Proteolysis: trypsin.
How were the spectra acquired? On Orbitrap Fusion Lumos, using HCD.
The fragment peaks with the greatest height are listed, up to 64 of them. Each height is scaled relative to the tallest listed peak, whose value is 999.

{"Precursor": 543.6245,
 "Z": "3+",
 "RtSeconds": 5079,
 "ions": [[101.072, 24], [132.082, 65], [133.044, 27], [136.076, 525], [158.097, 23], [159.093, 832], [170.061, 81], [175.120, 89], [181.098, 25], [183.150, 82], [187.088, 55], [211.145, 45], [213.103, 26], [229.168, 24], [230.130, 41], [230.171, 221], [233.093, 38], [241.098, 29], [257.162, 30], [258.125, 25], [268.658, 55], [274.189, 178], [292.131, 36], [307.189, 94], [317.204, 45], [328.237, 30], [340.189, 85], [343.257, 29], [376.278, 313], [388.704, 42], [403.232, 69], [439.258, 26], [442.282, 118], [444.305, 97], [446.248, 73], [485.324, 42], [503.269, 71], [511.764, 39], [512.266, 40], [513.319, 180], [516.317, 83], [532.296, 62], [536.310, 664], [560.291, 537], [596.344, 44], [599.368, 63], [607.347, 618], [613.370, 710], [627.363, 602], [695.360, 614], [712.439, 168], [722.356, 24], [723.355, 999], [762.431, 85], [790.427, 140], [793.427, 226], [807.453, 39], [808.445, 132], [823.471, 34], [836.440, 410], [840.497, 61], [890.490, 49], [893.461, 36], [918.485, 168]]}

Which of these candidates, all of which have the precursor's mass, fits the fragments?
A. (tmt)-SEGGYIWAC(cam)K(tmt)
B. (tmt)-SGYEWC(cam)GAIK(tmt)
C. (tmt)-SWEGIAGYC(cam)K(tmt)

(tmt)-SEGGYIWAC(cam)K(tmt), option A.

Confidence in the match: firm, 99%
Assignments: 133.044 is imm(C(cam)); 136.076 is imm(Y); 159.093 is imm(W); 230.130 is WA-CO internal; 230.171 is intact tag; 258.125 is WA internal; 268.658 is y2^2+; 317.204 is b1; 376.278 is y1; 388.704 is y4-NH3^2+; 446.248 is b2; 503.269 is b3; 532.296 is a4; 536.310 is y2; 560.291 is b4; 607.347 is y3; 695.360 is a5; 723.355 is b5; 793.427 is y4; 808.445 is a6; 836.440 is b6
Probable co-eluting peptide: (tmt)-VGGANYQVPIEVR (3+, m/z 544.31): 175.120 is y1; 274.189 is y2; 403.232 is y3; 516.317 is y4; 613.370 is y5; 712.439 is y6; 840.497 is y7